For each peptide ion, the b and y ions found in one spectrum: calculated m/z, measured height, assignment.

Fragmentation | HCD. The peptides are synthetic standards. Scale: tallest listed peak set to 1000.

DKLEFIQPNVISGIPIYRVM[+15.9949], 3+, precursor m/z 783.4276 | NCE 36
> 166.053:40 y_1
> 244.129:40 b_2
> 265.122:20 y_2
> 357.213:50 b_3
> 397.715:380 y_6++
> 421.223:40 y_3
> 437.737:20 b_7++
> 486.256:70 b_4
> 543.285:60 b_9++
> 584.286:210 y_4
> 592.819:130 b_10++
> 633.324:70 b_5
> 697.370:90 y_5
> 746.408:140 b_6
> 794.423:1000 y_6
> 858.479:20 y_15++
> 874.467:170 b_7
> 907.507:20 y_7
> 964.528:70 y_8
> 1051.560:130 y_9
> 1085.563:60 b_9
> 1164.645:40 y_10
> 1184.631:70 b_10
> 1441.769:10 b_13

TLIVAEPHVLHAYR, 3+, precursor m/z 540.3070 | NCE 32
> 175.119:70 y_1
> 215.139:530 b_2
> 328.223:90 b_3
> 338.182:20 y_2
> 409.219:60 y_3
> 427.292:10 b_4
> 448.248:170 y_7++
> 496.775:1000 y_8++
> 546.278:140 y_4
> 561.296:50 y_9++
> 596.815:340 y_10++
> 646.349:460 y_11++
> 659.362:250 y_5
> 702.891:380 y_12++
> 758.431:180 y_6
> 759.433:70 y_13++
> 895.490:70 y_7
> 992.542:310 y_8
> 1121.585:30 y_9
> 1192.622:80 y_10

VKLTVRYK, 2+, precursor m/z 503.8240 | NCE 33
> 147.113:30 y_1
> 228.171:110 b_2
> 310.176:10 y_2
> 341.255:50 b_3
> 390.242:40 y_6++
> 454.290:220 y_7++
> 466.277:20 y_3
> 565.346:70 y_4
> 666.393:420 y_5
> 779.477:1000 y_6
> 907.572:50 y_7

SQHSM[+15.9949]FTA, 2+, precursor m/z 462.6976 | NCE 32
> 191.103:840 y_2
> 216.098:320 b_2
> 294.116:250 b_5++
> 338.171:20 y_3
> 353.157:390 b_3
> 367.650:80 b_6++
> 418.174:230 b_7++
> 440.189:410 b_4
> 587.224:1000 b_5
> 734.293:550 b_6
> 835.340:60 b_7

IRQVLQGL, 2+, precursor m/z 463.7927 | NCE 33
> 132.102:470 y_1
> 189.123:550 y_2
> 249.163:40 b_4++
> 270.192:80 b_2
> 305.705:30 b_5++
> 317.182:60 y_3
> 398.251:220 b_3
> 497.319:790 b_4
> 610.404:1000 b_5
> 738.462:750 b_6
> 795.484:340 b_7
> 813.494:60 y_7

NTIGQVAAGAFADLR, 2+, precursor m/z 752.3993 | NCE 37
> 175.119:150 y_1
> 216.098:340 b_2
> 288.203:1000 y_2
> 329.182:90 b_3
> 386.203:80 b_4
> 403.230:70 y_3
> 474.267:30 y_4
> 514.262:20 b_5
> 621.336:50 y_5
> 692.373:40 y_6
> 749.394:200 y_7
> 820.431:230 y_8
> 891.468:470 y_9
> 990.537:210 y_10
> 1101.569:20 b_12
> 1118.595:50 y_11
> 1175.617:310 y_12
> 1288.701:40 y_13

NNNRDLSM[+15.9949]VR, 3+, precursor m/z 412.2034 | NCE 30
> 175.119:300 y_1
> 229.093:80 b_2
> 254.631:140 y_4++
> 274.187:430 y_2
> 307.636:30 b_5++
> 421.223:560 y_3
> 446.737:160 y_7++
> 499.237:20 b_4
> 503.759:600 y_8++
> 508.255:1000 y_4
> 560.780:590 y_9++
> 614.264:280 b_5
> 621.339:90 y_5
> 736.366:60 y_6

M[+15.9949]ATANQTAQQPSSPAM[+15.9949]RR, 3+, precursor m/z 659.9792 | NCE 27
> 219.080:420 b_2
> 320.127:90 b_3
> 391.165:30 b_4
> 459.235:130 y_8++
> 505.208:30 b_5
> 523.264:40 y_9++
> 587.293:110 y_10++
> 622.812:200 y_11++
> 673.336:420 y_12++
> 737.365:290 y_13++
> 794.386:570 y_14++
> 829.905:760 y_15++
> 880.429:1000 y_16++
> 915.947:200 y_17++

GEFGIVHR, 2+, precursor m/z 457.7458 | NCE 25
> 175.119:170 y_1
> 187.071:290 b_2
> 262.669:40 y_4++
> 291.180:100 y_5++
> 312.178:170 y_2
> 334.140:70 b_3
> 364.714:1000 y_6++
> 391.161:120 b_4
> 411.246:500 y_3
> 429.235:30 y_7++
> 504.245:50 b_5
> 524.330:160 y_4
> 581.352:700 y_5
> 603.314:10 b_6
> 728.420:500 y_6
> 740.373:30 b_7

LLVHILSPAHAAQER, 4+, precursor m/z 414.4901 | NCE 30
> 175.119:260 y_1
> 227.175:170 b_2
> 304.162:20 y_2
> 356.180:630 y_6++
> 391.699:130 y_7++
> 432.220:130 y_3
> 440.225:880 y_8++
> 443.906:1000 y_12+++
> 451.266:70 b_13+++
> 463.303:210 b_4
> 476.928:210 y_13+++
> 483.741:570 y_9++
> 503.257:510 y_4
> 514.623:90 y_14+++
> 540.283:410 y_10++
> 574.294:940 y_5
> 576.387:90 b_5
> 596.825:420 y_11++
> 665.355:130 y_12++
> 711.353:310 y_6
> 782.390:150 y_7
> 879.443:250 y_8
> 966.475:190 y_9
> 1079.559:120 y_10

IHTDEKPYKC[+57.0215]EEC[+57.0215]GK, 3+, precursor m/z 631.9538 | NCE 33
> 147.113:50 y_1
> 204.134:130 y_2
> 251.150:810 b_2
> 352.198:60 b_3
> 364.165:170 y_3
> 493.208:70 y_4
> 585.750:260 y_9++
> 622.250:70 y_5
> 649.797:230 y_10++
> 714.318:270 y_11++
> 771.832:220 y_12++
> 782.281:280 y_6
> 822.356:1000 y_13++
> 890.885:60 y_14++
> 910.376:140 y_7
> 984.479:40 b_8
> 1073.439:90 y_8
> 1170.492:560 y_9